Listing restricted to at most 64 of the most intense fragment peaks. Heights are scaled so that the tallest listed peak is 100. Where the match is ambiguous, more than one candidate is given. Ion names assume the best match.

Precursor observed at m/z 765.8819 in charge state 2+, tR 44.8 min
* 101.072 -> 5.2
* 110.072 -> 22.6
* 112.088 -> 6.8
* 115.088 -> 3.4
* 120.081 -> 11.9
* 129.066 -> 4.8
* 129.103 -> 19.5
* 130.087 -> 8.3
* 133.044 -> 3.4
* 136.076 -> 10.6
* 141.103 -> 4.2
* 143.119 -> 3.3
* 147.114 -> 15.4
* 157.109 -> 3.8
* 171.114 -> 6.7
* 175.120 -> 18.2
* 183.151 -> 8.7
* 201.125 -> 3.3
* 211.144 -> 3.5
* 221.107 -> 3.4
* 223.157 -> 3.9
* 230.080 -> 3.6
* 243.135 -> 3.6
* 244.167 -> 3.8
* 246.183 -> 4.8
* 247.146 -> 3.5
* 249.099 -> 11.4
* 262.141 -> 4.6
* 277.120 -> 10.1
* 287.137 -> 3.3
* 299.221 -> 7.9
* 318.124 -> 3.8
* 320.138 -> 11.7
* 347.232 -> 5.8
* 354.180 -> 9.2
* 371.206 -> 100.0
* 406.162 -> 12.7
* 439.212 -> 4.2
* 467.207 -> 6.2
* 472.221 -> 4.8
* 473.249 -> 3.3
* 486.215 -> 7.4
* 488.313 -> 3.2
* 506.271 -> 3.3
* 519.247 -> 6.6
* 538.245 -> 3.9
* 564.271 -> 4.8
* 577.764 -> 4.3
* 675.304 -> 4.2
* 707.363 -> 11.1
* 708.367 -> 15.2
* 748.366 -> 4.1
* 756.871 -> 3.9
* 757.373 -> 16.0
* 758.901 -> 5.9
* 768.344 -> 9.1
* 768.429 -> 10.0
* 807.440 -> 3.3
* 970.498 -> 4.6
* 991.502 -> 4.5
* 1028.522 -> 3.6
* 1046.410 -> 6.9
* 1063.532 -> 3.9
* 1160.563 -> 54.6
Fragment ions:
175.120: y1+ +R
1160.563: y10+
371.206: b3+ +RVD
1028.522: b9+
157.109: y1-H2O+
318.124: y2-NH3+
486.215: y4-NH3+
467.207: y8-NH3++
354.180: b3-NH3+
756.871: precursor-H2O++
757.373: precursor-NH3++
112.088: R-NH3 immonium
133.044: C(cam) immonium
Rank 1: RVDPLISSC(cam)PAC(cam)R
Conf.: strong
Not ruled out: none
Formula: C62H107N21O20S2
Theoretical neutral mass: 1529.7443 Da
Precursor mass error: +3.3 ppm
Bond coverage: 3 of 12
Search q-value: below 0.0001
Protein match: Sphingolipid transporter (NCR1, A0A1D8PFW9)
Protein positions: 101-113
Stretches of unproven order: R1-D3, P4-C9, P10-C12

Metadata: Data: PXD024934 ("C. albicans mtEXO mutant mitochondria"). The sample was taken from Candida albicans. Proteins were cut into peptides with trypsin. MS2 spectra: HCD, acquired on LTQ Orbitrap Elite.